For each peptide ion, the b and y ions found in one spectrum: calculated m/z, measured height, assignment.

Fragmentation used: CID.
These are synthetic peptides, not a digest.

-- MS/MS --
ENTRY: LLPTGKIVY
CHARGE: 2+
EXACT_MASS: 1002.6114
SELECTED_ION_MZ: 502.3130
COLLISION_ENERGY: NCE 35
* 182.081 (2) y1
* 227.175 (9) b2
* 389.229 (100) y7²⁺
* 777.451 (27) y7
* 822.545 (4) b8

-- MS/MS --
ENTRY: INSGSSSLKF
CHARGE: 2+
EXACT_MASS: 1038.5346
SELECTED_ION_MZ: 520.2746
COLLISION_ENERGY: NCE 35
* 166.086 (11) y1
* 228.134 (27) b2
* 294.181 (18) y2
* 315.166 (6) b3
* 372.188 (2) b4
* 406.711 (4) y8²⁺
* 407.265 (6) y3
* 437.735 (31) b9²⁺
* 459.220 (3) b5
* 463.733 (6) y9²⁺
* 494.297 (8) y4
* 546.252 (1) b6
* 581.329 (9) y5
* 633.284 (2) b7
* 668.361 (9) y6
* 725.383 (20) y7
* 746.368 (15) b8
* 812.415 (100) y8
* 874.463 (28) b9
* 926.458 (19) y9

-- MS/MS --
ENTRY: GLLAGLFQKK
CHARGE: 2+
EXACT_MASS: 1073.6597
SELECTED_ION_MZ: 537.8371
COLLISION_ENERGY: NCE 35
* 171.113 (6) b2
* 275.208 (5) y2
* 284.197 (27) b3
* 355.234 (8) b4
* 360.724 (5) y6²⁺
* 396.242 (23) y7²⁺
* 403.266 (4) y3
* 412.255 (6) b5
* 452.784 (100) y8²⁺
* 509.326 (9) y9²⁺
* 525.340 (7) b6
* 550.335 (23) y4
* 663.419 (13) y5
* 672.408 (5) b7
* 720.440 (94) y6
* 791.477 (79) y7
* 800.466 (7) b8
* 904.561 (21) y8
* 928.561 (6) b9

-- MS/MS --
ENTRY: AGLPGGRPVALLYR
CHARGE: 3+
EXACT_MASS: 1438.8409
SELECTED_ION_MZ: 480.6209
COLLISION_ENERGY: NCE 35
* 242.150 (7) b3
* 438.756 (12) b10²⁺
* 522.819 (2) y9²⁺
* 551.330 (3) y10²⁺
* 551.840 (3) b12²⁺
* 599.856 (100) y11²⁺

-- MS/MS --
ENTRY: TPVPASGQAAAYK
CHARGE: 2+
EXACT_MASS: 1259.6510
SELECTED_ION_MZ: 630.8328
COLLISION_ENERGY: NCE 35
* 199.108 (2) b2
* 298.176 (22) b3
* 310.176 (1) y2
* 381.213 (1) y3
* 482.248 (37) y10²⁺
* 523.287 (2) y5
* 531.783 (41) y11²⁺
* 580.309 (2) y12²⁺
* 708.367 (4) y7
* 795.400 (6) y8
* 866.437 (6) y9
* 951.489 (2) b11
* 963.489 (100) y10
* 1062.558 (5) y11
* 1114.553 (1) b12

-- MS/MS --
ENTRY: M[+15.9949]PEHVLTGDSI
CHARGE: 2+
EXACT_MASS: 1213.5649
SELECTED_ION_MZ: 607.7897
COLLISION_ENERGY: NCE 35
* 219.134 (13) y2
* 245.095 (2) b2
* 334.161 (2) y3
* 362.178 (2) b6²⁺
* 374.138 (4) b3
* 391.182 (4) y4
* 412.702 (3) b7²⁺
* 441.213 (1) b8²⁺
* 485.746 (3) y9²⁺
* 492.230 (41) y5
* 498.726 (32) b9²⁺
* 511.197 (4) b4
* 542.242 (100) b10²⁺
* 704.383 (2) y7
* 723.349 (64) b6
* 824.397 (38) b7
* 841.441 (2) y8
* 881.419 (9) b8
* 970.484 (2) y9
* 996.445 (29) b9
* 1067.537 (1) y10
* 1083.478 (8) b10

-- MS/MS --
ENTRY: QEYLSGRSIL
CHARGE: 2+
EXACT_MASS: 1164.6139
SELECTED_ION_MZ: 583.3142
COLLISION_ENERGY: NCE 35
* 245.186 (2) y2
* 258.108 (12) b2
* 316.690 (2) y6²⁺
* 332.218 (2) y3
* 373.232 (6) y7²⁺
* 421.172 (14) b3
* 454.764 (14) y8²⁺
* 461.225 (14) b8²⁺
* 488.319 (8) y4
* 517.767 (100) b9²⁺
* 519.285 (3) y9²⁺
* 534.256 (12) b4
* 545.341 (58) y5
* 621.288 (5) b5
* 632.373 (94) y6
* 678.309 (1) b6
* 745.457 (26) y7
* 834.410 (5) b7
* 908.520 (33) y8
* 921.442 (7) b8
* 1034.526 (4) b9